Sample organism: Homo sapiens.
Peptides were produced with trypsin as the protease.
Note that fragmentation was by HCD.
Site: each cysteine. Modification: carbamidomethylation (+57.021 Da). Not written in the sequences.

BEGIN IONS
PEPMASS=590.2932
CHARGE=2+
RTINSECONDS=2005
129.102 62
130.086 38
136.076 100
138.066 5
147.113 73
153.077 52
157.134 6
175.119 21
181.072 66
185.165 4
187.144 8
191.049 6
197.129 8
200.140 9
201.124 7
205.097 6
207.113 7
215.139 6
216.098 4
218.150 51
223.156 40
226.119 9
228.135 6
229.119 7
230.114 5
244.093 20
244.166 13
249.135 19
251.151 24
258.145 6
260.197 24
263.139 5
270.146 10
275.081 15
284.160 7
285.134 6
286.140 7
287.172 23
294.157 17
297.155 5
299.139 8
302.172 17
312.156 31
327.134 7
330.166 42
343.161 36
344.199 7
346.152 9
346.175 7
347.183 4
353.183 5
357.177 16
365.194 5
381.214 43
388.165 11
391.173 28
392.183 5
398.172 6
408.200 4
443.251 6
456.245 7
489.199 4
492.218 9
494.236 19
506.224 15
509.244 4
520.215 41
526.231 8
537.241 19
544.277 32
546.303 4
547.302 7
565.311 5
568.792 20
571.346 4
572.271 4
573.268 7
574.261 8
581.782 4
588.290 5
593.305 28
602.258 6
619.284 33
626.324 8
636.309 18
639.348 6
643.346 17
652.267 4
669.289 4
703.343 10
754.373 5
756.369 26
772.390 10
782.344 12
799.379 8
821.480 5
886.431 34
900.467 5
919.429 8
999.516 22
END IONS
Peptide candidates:
* [+43.0058]-HINEVYYAK (0.99)
Elemental formula: C54H78N14O16
Calculated mass: 1178.5720 Da
Error: -0.1 ppm
Intensity explained: 60%
Backbone bonds with an ion: 8 of 8
Measured neutral mass: 1178.572 Da
Fragment matches: 129.102 is y1-H2O+; 130.086 is y1-NH3+; 136.076 is imm Y; 147.113 is y1+; 153.077 is a1+; 181.072 is b1+; 200.140 is y2-H2O+; 201.124 is y2-NH3+; 216.098 is internal NE-CO; 218.150 is y2+; 228.135 is internal IN; 229.119 is internal EV; 244.093 is internal NE; 263.139 is internal VY; 294.157 is b2+; 299.139 is internal YY-CO; 327.134 is internal YY; 343.161 is internal NEV; 357.177 is internal INE; 381.214 is y3+; 391.173 is b3-NH3+; 392.183 is internal EVY; 398.172 is internal YYA; 408.200 is b3+; 456.245 is internal INEV; 506.224 is internal NEVY; 509.244 is a4+; 520.215 is b4-NH3+; 537.241 is b4+; 544.277 is y4+; 581.782 is precursor-NH3++; 619.284 is b5-NH3+; 626.324 is y5-NH3+; 636.309 is b5+; 643.346 is y5+; 754.373 is y6-H2O+; 772.390 is y6+; 782.344 is b6-NH3+; 799.379 is b6+; 886.431 is y7+; 999.516 is y8+